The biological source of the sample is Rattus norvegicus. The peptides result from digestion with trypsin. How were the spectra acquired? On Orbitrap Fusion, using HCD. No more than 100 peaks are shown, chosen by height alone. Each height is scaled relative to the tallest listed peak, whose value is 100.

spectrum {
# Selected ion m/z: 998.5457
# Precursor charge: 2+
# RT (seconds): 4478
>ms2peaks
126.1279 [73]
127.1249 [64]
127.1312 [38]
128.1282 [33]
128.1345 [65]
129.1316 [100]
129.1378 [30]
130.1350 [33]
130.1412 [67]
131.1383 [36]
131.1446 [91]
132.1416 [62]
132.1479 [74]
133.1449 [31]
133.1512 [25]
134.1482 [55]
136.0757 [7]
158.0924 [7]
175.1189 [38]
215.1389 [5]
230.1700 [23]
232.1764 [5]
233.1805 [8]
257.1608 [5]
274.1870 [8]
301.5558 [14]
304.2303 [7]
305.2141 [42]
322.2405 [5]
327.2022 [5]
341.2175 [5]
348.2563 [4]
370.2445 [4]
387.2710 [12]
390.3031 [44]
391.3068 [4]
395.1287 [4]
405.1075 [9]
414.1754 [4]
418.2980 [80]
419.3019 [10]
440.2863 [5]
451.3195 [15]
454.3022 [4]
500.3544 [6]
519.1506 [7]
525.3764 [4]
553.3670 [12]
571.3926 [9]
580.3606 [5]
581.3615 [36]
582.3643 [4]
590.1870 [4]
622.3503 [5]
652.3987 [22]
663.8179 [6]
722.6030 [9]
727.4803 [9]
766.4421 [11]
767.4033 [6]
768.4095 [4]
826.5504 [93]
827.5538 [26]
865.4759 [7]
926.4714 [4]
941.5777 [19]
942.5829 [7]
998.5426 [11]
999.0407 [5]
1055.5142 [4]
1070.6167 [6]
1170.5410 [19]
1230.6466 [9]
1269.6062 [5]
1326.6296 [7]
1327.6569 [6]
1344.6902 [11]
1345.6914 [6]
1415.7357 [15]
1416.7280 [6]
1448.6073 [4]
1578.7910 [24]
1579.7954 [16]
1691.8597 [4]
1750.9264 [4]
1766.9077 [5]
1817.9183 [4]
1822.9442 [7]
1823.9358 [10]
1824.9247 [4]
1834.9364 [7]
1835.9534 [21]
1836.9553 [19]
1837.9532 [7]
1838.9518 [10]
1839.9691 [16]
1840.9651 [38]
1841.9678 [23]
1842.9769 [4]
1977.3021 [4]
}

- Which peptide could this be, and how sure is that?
  [TMTpro]-LYANC[Carbamidomethyl]EDVGVAILVR
Reliability: near certain, 99%

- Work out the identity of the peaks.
  126.13  reporter
127.12  reporter
127.13  reporter
128.13  reporter
128.13  reporter
129.13  reporter
129.14  reporter
130.14  reporter
130.14  reporter
131.14  reporter
131.14  reporter
132.14  reporter
132.15  reporter
133.14  reporter
133.15  reporter
134.15  reporter
136.08  imm Y
158.09  y1-NH3
175.12  y1
257.16  y2-NH3
274.19  y2
305.21  intact tag
327.20  internal VGVA
341.22  internal GVAI
370.24  y3-NH3
387.27  y3
390.30  a1
391.31  a1 iso1
405.11  internal C[Carbamidomethyl]ED
418.30  b1
419.30  b1 iso1
500.35  y4
519.15  internal NC[Carbamidomethyl]ED
553.37  a2
571.39  y5
581.36  b2
582.36  b2 iso1
652.40  b3
727.48  y7
766.44  b4
826.55  y8
827.55  y8 iso1
926.47  b5
941.58  y9
942.58  y9 iso1
998.54  p 2+
999.04  p 2+ iso1
1055.51  b6
1070.62  y10
1170.54  b7
1230.65  y11
1269.61  b8
1326.63  b9
1327.66  y12-NH3
1344.69  y12
1345.69  y12 iso1
1415.74  y13
1416.73  y13 iso1
1578.79  y14
1579.80  y14 iso1

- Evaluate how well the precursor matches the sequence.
  Expected m/z 998.5465; deviation -0.8 ppm.

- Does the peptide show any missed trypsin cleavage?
  Missed cleavages: none.

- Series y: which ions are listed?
  y1, y2, y3, y4, y5, y7, y8, y9, y10, y11, y12, y13 and y14.

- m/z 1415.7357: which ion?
  m/z 1415.7357 = y13; the last 13 residues (ANCEDVGVAILVR), charge 1+.